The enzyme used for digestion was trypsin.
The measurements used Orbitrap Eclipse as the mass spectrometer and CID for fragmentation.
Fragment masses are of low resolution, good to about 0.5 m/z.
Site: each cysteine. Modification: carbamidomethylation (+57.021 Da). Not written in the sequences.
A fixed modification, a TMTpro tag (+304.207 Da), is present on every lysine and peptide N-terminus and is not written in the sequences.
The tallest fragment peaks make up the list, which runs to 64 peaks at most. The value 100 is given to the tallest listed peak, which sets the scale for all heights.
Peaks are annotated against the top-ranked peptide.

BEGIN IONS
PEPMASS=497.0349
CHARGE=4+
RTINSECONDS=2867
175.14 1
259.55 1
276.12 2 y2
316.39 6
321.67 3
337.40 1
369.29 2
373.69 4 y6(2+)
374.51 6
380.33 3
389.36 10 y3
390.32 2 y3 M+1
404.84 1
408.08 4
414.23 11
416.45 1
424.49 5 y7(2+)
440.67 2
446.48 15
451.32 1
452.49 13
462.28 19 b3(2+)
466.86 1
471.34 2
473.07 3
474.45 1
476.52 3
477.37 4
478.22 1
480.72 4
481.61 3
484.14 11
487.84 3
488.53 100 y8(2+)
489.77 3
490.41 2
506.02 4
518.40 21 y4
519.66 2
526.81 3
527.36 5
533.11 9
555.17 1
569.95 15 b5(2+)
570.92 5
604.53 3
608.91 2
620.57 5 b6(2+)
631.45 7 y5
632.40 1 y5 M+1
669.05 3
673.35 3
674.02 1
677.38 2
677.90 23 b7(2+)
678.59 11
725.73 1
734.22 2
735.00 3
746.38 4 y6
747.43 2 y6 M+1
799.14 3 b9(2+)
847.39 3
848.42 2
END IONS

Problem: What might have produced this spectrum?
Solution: KGESQTDIEITR
Certainty: very high, 99%

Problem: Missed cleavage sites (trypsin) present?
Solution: Number missed: 1, directly after K1.